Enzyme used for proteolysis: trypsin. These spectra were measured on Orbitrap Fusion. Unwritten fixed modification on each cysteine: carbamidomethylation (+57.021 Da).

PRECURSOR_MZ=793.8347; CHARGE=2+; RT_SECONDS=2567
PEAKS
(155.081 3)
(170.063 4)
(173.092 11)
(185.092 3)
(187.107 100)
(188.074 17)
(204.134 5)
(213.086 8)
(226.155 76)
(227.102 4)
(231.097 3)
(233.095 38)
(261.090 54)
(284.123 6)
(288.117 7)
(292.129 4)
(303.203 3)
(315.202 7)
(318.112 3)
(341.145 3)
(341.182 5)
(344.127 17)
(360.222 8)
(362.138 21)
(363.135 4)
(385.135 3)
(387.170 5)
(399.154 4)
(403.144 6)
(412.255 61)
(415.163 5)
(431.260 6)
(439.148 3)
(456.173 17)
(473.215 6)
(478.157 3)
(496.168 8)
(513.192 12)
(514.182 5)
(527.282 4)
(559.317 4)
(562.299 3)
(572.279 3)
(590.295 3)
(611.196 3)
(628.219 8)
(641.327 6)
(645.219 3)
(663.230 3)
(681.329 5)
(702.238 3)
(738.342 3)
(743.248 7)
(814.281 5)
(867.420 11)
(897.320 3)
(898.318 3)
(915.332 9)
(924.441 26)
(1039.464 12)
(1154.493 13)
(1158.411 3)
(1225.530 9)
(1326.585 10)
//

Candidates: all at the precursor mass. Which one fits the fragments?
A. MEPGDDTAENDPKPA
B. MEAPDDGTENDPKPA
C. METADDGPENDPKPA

C, peptide METADDGPENDPKPA.

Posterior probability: 0.99
What each peak is:
155.081  int GP
173.092  int TA
185.092  int DP-CO
187.107  y2
213.086  int DP
226.155  int PK
227.102  int PE
231.097  int ET
233.095  a2
261.090  b2
284.123  int GPE
288.117  int TAD
315.202  y3
341.145  int PEN
341.182  int DPK
344.127  b3-H2O
362.138  b3
385.135  int DDGP
403.144  int TADD
412.255  y4
415.163  b4-H2O
456.173  int PEND
527.282  y5
641.327  y6
645.219  b6-H2O
663.230  b6
702.238  b7-H2O
867.420  y8
924.441  y9
1039.464  y10
1154.493  y11
1225.530  y12
1326.585  y13